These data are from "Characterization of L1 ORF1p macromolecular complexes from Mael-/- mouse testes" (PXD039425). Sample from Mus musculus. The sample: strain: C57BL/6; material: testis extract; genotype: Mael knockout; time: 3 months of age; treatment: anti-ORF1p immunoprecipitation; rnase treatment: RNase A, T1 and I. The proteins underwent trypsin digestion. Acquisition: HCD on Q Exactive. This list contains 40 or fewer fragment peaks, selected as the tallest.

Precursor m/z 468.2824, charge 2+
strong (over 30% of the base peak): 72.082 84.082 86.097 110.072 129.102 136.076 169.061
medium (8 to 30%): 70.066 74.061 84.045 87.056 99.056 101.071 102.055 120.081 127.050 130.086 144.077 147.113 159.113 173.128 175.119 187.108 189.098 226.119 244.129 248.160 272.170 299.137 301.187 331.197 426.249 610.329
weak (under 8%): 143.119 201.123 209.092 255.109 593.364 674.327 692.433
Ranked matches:
  DKVVFVTK (98%)
Modified residues: none; Error: +1.6 ppm; Explained intensity: 36%; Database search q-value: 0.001; Source protein: Expressed sequence AU015836 (AU015836, B1ASY6); Position in protein: 10-17; Taxon: Mus musculus; Observed mass: 934.550 Da; Residues whose order the peaks leave open: D1-K2, V4-V6
Peak labels: 147.113 is y1, 248.160 is y2, 593.364 is y5, 692.433 is y6, 244.129 is b2, 129.102 is y1-H2O, 130.086 is y1-NH3, 226.119 is b2-H2O, 72.082 is imm. V, 74.061 is imm. T, 84.082 is imm. K-NH3, 120.081 is imm. F